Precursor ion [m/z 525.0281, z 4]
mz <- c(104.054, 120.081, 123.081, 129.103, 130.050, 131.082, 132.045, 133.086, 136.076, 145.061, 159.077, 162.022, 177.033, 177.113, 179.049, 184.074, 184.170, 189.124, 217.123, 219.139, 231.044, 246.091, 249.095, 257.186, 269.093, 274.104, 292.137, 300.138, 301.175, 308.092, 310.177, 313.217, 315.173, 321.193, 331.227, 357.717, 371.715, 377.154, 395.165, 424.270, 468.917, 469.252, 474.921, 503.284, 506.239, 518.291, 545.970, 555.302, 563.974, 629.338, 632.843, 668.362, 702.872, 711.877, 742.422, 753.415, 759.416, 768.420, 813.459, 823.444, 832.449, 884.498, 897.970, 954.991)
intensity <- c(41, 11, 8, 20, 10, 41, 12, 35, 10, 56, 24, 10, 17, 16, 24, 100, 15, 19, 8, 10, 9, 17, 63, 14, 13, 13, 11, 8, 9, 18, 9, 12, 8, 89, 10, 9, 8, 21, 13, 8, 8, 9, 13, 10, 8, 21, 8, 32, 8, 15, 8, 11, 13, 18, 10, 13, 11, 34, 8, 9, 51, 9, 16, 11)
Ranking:
1) SASNRIIAAKDHASIQMNVA (near certain)
Modified residues: none | Molecular formula: C87H149N29O29S | Theoretical neutral mass: 2096.0797 Da | Share of listed intensity explained: 34% | Cleavages seen: 12 of 19 | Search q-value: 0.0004
Annotation:
104.054  immonium M
131.082  a2
159.077  b2
189.124  y2
315.173  b6++
371.715  b7++
474.921  b14+++
555.302  b16+++
629.338  b6
632.843  b12++
668.362  b13++
702.872  b14-H2O++
711.877  b14++
742.422  b7
759.416  b15-H2O++
768.420  b15++
813.459  b8
823.444  b16-H2O++
832.449  b16++
884.498  b9
897.970  b17++
954.991  b18++

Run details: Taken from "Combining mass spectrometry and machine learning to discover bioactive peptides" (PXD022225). Sampled organism(s): Mus musculus. Digestion enzyme: none used. The peptide ions were fragmented by HCD.